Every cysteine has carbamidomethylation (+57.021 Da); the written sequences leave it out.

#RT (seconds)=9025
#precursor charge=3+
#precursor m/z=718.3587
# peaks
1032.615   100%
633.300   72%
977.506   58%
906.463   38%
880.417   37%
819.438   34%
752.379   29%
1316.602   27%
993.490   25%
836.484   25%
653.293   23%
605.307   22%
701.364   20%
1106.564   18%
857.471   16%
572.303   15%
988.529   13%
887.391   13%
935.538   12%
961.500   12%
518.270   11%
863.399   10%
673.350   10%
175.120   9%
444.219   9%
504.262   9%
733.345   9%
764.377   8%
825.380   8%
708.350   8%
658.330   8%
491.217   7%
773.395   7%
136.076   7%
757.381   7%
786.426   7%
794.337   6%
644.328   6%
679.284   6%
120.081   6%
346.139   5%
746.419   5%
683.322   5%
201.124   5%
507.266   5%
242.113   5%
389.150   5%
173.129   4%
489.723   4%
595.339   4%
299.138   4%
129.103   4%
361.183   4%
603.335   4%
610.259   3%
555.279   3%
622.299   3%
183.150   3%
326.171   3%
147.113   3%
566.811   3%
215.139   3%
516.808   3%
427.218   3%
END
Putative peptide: TTYADNQPGVLIQVYEGER - 80%
Measured neutral mass: 2152.054 Da
Interpreted peaks: {"880.417": "y(7)", "993.490": "y(8)", "653.293": "y(5)", "1106.564": "y(9)", "863.399": "y(7)-NH3", "175.120": "y(1)", "136.076": "Y immonium", "794.337": "b(7)", "361.183": "y(3)", "603.335": "y(10)²⁺"}

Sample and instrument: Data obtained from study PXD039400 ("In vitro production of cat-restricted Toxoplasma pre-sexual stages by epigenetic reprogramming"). Organisms in this study: Homo sapiens and Toxoplasma gondii RH. Conditions of this sample: strain: RH AP2XII-1 mAID / AP2XI-2 mAID; material: infected human foreskin fibroblast cells; genotype: AP2XII-1 and AP2XI-2 conditional double knockdown (auxin-inducible degron); treatment: indole-3-acetic acid (AP2 depletion); time: 48 h; medium: DMEM with 10% fetal bovine serum. Protein digestion was performed with trypsin. Data were collected on Q Exactive HF.